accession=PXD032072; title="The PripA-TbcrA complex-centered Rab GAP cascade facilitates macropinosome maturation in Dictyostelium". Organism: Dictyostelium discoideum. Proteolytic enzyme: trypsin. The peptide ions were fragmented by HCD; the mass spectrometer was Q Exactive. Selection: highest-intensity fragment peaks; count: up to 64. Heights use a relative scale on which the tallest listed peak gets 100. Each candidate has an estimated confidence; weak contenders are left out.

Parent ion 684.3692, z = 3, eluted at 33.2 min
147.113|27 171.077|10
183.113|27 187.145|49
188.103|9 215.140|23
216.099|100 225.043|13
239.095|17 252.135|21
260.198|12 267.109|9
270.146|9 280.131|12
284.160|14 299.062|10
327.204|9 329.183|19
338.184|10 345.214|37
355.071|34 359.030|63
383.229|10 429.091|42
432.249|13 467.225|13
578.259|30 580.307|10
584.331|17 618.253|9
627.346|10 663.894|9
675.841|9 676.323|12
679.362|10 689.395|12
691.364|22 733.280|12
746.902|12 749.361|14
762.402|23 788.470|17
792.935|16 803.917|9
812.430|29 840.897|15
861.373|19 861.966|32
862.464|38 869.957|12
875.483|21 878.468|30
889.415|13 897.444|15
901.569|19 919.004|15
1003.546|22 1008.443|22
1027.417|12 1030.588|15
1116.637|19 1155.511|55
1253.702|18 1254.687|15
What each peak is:
ion	m/z
y1 +K	147.113
y3 +PT	345.214
y4 +S	432.249
y7 +GTT	691.364
y8 +A	762.402
y9 +L	875.483
y10 +Q	1003.546
y11 +L	1116.637
y12^2 +H	627.346
y15^2 +NQQ	812.430
y16^2 +V	861.966
b2 +TN	216.099
b3 +I	329.183
y3-H2O	327.204
y14-NH3^2	746.902
y15-NH3^2	803.917
a2	188.103
y16^2+i	862.464
Match: TNIVNQQHLQLAGTTSPTK (confident, 99%)
Modified residues: none | Elemental formula: C87H147N27O30 | Theoretical neutral mass: 2050.0807 Da | Matched intensity: 35% | Backbone bonds with an ion: 12 of 18 | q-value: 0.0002 | Protein: Probable serine/threonine-protein kinase PLK (PLK, Q86HN7) | Residues: 451-469 | Organism: Dictyostelium discoideum | Neutral mass: 2050.086 Da | Order not shown by the fragments: T1-N2, N5-Q7, G13-T15, P17-T18